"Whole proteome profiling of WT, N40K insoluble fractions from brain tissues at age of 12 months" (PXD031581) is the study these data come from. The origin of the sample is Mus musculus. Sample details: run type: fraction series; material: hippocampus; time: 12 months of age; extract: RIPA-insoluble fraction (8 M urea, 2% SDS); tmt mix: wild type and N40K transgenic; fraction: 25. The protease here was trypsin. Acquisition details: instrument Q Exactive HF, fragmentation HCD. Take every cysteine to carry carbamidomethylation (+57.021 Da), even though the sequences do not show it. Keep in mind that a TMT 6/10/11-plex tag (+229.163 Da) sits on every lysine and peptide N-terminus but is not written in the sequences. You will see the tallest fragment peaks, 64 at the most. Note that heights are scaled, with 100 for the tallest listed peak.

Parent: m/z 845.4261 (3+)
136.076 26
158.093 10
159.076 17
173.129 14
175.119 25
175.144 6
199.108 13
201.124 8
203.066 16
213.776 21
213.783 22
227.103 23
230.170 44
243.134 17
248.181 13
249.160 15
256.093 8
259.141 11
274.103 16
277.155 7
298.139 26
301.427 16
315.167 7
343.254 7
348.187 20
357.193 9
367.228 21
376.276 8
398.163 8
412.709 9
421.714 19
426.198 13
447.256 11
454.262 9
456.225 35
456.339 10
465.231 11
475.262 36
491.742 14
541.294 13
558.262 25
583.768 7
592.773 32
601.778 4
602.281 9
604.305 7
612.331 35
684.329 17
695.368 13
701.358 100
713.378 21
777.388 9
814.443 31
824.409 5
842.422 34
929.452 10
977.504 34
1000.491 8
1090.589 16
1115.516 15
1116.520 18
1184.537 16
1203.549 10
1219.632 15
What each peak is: immonium Y (136.08), y1-NH3 (158.09), internal SA (159.08), internal SI-CO (173.13), y1 (175.12), internal PE-CO (199.11), internal SI (201.12), internal DS (203.07), internal PE (227.10), tag ion (230.17), internal IE (243.13), internal IY-CO (249.16), internal SAD-H2O (256.09), y2-NH3 (259.14), internal SAD (274.10), internal IY (277.16), internal PEA (298.14), b5-H2O++ (348.19), b5++ (357.19), b1 (367.23), b6-H2O++ (412.71), b6++ (421.71), internal PEAQ (426.20), b2 (454.26), b7-H2O++ (456.23), b7++ (465.23), y4 (475.26), b8-H2O++ (491.74), b3 (541.29), b9++ (558.26), b10-H2O++ (592.77), b10++ (601.78), y5 (604.31), b4 (612.33), y6-NH3 (684.33), b5-H2O (695.37), y6 (701.36), b5 (713.38), y7 (814.44), b6-H2O (824.41), b6 (842.42), b7 (929.45), y8 (977.50), b8 (1000.49), y9 (1090.59), b9 (1115.52), b9 isotope (1116.52), b10-H2O (1184.54), y10 (1219.63)
Possible peptides:
1) HSSATESADSIEIYIPEAQTR 99%
Formula: C105[13C]4H173N28[15N]O40
Calculated mass: 2533.2499 Da
Precursor mass error: +2.6 ppm
Matched intensity: 85%
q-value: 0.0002
Protein: Disks large-associated protein 3 (Dlgap3, Q6PFD5)
Protein positions: 956-976
Taxon: Mus musculus
Neutral mass: 2533.256 Da
Order not fixed by the main ion series: A18-T20